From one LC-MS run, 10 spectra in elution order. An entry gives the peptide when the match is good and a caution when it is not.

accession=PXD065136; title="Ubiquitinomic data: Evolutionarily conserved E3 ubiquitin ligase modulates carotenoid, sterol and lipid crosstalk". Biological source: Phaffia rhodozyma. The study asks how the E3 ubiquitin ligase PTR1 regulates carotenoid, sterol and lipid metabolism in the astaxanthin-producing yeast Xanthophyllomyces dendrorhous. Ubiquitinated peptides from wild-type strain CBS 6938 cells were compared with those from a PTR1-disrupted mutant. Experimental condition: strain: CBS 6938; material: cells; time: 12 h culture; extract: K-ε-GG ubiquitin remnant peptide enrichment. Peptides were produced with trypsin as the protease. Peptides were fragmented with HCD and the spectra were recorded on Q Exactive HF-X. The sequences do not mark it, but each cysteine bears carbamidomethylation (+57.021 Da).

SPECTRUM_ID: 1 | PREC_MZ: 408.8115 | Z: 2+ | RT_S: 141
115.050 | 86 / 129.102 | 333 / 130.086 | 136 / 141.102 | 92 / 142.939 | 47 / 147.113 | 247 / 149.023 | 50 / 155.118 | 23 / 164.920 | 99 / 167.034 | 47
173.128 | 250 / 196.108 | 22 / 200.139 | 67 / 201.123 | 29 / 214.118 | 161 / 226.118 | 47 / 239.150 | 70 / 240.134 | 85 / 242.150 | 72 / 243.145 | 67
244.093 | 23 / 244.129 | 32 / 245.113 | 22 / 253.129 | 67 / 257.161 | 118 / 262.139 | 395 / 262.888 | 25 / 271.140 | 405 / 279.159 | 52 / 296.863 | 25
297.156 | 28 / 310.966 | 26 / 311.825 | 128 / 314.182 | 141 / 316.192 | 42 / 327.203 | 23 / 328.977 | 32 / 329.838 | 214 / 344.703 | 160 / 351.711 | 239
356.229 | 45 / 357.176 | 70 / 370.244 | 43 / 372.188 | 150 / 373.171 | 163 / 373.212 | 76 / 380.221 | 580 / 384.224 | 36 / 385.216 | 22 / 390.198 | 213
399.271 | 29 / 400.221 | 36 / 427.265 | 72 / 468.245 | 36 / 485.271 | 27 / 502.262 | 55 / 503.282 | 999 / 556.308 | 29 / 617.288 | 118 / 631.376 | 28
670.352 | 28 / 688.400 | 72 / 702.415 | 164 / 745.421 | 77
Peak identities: -
ID: no reliable match

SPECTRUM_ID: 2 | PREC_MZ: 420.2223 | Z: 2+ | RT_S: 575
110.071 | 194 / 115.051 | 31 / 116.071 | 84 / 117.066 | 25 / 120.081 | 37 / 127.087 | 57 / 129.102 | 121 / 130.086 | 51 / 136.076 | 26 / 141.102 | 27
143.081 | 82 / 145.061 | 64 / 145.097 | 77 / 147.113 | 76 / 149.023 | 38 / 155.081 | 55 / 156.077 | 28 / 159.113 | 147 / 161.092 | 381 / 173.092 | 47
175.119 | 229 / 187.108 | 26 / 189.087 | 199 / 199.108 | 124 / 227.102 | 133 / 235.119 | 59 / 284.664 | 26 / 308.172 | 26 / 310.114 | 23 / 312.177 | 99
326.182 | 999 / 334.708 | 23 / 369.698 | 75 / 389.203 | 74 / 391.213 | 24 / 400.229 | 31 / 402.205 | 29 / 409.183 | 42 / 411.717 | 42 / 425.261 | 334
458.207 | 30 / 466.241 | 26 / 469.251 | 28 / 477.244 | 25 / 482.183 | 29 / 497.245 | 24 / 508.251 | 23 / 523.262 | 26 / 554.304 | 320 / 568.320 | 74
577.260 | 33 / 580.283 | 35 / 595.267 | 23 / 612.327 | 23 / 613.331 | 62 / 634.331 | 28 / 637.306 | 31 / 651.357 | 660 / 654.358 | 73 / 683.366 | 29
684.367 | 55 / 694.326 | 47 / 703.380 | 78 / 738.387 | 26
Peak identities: [(175.12, "y1 +R"), (312.18, "y2 +H"), (425.26, "y3 +L"), (554.30, "y4 +E"), (651.36, "y5 +P"), (326.18, "y5++"), (738.39, "y6 +S"), (369.70, "y6++"), (189.09, "b2 +TS"), (634.33, "y5-NH3"), (161.09, "a2"), (199.11, "int PE-CO"), (227.10, "int PE"), (477.24, "int PELH"), (110.07, "immonium H")]
ID: TSPELHR
P(correct): 95%
Further peaks fit a co-eluting peptide: SGGGGGGFSR, 2+, precursor 419.69. Ions: b2 145.06, y4 466.24, y5 523.26, y6 580.28, y7 637.31, y8 694.33

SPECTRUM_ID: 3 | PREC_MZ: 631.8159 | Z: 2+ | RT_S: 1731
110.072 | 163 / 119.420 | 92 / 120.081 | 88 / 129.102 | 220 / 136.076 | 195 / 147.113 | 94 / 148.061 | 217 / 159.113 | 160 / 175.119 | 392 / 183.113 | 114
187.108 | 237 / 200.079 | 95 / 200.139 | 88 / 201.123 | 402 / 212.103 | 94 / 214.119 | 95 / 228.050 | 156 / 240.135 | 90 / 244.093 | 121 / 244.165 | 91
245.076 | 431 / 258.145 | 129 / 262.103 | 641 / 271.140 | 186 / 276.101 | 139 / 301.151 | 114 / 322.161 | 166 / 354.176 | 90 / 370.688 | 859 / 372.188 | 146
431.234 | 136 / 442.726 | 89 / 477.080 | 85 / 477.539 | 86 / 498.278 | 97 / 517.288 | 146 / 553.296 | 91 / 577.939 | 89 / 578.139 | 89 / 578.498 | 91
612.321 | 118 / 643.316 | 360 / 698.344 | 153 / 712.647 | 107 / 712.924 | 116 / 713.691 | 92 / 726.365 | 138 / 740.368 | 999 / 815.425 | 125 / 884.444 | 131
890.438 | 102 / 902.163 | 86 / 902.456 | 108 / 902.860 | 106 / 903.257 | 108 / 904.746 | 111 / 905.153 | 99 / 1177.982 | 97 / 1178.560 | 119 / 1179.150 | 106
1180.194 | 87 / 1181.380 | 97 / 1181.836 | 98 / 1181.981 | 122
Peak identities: -
ID: unidentified

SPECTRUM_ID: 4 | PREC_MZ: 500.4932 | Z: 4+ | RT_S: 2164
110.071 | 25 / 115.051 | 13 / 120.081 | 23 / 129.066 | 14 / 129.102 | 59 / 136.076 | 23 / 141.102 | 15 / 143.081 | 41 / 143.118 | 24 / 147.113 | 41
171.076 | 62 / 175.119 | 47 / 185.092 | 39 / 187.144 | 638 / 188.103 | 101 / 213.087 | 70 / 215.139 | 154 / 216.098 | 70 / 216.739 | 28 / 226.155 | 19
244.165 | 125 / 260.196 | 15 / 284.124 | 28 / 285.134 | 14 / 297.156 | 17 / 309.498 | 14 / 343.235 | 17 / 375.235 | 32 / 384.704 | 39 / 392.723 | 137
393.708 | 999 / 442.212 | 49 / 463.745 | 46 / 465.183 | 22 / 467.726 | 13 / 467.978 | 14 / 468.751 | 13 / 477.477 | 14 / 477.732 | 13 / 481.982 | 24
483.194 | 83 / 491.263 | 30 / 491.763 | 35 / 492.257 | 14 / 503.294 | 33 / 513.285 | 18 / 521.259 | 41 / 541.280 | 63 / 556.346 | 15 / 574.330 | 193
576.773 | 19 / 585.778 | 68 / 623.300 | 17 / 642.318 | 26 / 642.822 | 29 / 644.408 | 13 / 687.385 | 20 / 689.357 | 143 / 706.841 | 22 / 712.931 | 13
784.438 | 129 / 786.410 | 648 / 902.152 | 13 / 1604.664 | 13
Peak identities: [(175.12, "y1 +R"), (463.75, "y7++"), (309.50, "y7+++"), (521.26, "y8++ +D"), (585.78, "y9++ +E"), (642.32, "y10++ +L"), (706.84, "y11++ +E"), (216.10, "b2 +QS"), (576.77, "y9-H2O++"), (285.13, "b4-H2O++"), (188.10, "a2"), (110.07, "immonium H"), (642.82, "y10++ iso1")]
ID: QSEK[GG]ELEDHLRDTER
P(correct): 90%

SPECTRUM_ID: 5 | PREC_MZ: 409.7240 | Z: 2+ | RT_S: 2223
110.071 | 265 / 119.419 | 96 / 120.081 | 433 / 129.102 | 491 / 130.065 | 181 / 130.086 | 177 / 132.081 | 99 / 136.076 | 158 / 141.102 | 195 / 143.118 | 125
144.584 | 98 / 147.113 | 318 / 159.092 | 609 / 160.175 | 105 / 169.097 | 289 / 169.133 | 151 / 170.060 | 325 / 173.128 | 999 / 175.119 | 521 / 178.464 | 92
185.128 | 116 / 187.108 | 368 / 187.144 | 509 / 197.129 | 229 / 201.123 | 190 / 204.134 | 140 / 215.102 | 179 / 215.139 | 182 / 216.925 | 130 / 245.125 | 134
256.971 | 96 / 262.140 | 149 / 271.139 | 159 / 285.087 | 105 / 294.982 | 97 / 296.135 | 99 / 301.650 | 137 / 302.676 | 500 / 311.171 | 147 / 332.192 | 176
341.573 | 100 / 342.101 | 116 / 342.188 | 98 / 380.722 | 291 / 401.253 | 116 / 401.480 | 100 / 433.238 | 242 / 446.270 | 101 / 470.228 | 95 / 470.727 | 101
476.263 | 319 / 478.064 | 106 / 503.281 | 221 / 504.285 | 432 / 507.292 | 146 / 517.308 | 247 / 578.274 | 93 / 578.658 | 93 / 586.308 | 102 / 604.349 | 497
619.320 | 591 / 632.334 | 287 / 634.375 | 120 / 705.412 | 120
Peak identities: -
ID: unassigned

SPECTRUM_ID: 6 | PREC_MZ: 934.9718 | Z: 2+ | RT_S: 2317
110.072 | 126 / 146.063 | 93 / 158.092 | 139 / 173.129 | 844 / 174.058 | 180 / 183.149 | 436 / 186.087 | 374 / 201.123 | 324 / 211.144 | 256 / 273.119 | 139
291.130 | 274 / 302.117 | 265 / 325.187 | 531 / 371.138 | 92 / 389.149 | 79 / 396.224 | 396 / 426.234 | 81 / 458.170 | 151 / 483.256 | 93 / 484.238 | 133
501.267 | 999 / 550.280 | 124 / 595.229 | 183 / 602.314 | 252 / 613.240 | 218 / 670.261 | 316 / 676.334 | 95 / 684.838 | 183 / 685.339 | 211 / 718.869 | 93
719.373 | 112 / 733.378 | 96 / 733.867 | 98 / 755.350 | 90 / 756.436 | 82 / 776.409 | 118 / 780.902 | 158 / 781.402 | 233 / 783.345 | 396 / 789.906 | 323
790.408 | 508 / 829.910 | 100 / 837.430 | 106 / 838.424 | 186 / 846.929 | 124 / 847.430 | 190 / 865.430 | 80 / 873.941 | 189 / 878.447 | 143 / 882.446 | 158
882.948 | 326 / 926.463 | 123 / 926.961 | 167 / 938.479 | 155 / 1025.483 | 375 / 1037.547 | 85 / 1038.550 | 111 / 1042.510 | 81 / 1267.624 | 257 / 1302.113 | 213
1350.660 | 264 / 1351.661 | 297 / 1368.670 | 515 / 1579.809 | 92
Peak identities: -
ID: no peptide assigned

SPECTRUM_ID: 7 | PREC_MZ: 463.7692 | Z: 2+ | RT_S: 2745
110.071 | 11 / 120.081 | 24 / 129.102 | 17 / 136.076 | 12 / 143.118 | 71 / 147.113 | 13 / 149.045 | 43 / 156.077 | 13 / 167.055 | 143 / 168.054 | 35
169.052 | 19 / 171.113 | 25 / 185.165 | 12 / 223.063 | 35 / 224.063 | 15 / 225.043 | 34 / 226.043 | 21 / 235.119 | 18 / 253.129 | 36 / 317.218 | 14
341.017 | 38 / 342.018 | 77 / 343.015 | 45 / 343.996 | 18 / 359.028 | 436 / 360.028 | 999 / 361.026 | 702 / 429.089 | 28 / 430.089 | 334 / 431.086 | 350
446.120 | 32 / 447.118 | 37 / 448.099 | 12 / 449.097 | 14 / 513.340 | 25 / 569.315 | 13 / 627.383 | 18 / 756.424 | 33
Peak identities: [(147.11, "y1 +K"), (317.22, "y3 +GI"), (513.34, "y5 +PV"), (627.38, "y6 +N"), (756.42, "y7 +E"), (171.11, "b2 +GL"), (129.10, "y1-H2O"), (143.12, "a2")]
ID: GLENPVGIK
P(correct): 80%

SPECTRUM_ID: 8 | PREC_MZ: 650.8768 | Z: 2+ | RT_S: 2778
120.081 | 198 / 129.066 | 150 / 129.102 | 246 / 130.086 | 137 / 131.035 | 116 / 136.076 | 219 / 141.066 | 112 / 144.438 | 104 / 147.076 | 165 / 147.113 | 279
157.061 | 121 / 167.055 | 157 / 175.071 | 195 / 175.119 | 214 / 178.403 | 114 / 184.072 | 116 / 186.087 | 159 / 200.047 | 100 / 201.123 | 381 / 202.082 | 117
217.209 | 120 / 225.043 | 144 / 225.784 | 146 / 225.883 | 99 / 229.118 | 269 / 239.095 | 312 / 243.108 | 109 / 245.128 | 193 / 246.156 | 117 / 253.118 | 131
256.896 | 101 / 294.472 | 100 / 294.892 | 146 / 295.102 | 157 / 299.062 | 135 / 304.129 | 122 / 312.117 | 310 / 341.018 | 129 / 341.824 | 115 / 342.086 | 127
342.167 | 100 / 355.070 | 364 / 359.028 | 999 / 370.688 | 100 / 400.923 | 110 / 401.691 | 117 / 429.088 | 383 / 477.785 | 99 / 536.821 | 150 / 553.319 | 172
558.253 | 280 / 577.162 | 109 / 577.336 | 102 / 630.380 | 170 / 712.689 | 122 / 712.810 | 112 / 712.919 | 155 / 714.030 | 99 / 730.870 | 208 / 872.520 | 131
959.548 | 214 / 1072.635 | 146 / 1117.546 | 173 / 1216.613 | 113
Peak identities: [(147.11, "y1 +K"), (630.38, "y6"), (872.52, "y7 +K[GG]"), (959.55, "y8 +S"), (1072.64, "y9 +L"), (536.82, "y9++"), (229.12, "b2 +EV"), (129.10, "y1-H2O"), (130.09, "y1-NH3"), (201.12, "a2")]
ID: EVLSK[GG]AEIAVK
P(correct): 80%

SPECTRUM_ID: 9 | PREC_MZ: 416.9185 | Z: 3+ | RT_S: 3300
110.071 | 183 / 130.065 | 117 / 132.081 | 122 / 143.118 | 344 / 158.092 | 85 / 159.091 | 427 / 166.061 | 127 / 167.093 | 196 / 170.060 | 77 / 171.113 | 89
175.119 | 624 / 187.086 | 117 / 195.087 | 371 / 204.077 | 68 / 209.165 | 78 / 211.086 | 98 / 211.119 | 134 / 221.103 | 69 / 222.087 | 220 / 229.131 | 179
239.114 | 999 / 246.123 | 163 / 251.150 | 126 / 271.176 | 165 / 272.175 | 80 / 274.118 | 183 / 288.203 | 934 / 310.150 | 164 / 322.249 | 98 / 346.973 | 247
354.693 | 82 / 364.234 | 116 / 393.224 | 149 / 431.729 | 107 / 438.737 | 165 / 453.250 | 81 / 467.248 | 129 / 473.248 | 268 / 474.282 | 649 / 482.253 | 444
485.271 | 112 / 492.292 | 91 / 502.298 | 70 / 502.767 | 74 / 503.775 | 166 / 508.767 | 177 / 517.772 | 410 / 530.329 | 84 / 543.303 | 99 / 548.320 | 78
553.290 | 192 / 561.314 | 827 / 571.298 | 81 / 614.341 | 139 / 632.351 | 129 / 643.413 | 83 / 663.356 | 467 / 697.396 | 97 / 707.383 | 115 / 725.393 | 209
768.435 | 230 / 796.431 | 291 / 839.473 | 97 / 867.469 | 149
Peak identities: -
ID: not identified

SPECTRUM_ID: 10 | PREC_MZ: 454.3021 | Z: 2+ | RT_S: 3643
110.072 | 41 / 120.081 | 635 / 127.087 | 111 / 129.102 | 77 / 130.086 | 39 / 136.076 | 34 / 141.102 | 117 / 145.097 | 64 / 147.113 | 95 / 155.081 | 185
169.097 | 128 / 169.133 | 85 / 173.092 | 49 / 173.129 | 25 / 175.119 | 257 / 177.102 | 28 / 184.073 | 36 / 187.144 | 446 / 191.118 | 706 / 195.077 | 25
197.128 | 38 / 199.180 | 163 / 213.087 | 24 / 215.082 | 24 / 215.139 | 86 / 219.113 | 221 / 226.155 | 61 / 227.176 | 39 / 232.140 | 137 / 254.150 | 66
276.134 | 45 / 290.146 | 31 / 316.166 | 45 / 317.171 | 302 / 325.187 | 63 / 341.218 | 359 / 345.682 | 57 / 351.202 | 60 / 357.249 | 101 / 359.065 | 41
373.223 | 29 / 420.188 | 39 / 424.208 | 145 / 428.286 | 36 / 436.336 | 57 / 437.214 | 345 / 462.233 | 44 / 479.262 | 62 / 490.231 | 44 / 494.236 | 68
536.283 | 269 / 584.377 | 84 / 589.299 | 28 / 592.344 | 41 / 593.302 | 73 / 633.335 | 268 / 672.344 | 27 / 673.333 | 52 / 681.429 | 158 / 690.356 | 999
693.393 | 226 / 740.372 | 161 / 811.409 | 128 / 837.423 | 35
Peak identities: [(147.11, "y1 +K"), (357.25, "y3 +PL"), (428.29, "y4 +A"), (584.38, "y6 +GV"), (681.43, "y7 +P"), (341.22, "y7++"), (227.18, "b2 +LL"), (129.10, "y1-H2O"), (130.09, "y1-NH3"), (199.18, "a2")]
ID: LLPGVAPLK
P(correct): 75%
Further peaks fit a co-eluting peptide: AFGPVFDR, 2+, precursor 454.74. Ions: y1 175.12, b2 219.11, b3 276.13, y2 290.15, y3 437.21, y4 536.28, y5 633.34, y6 690.36, y7 837.42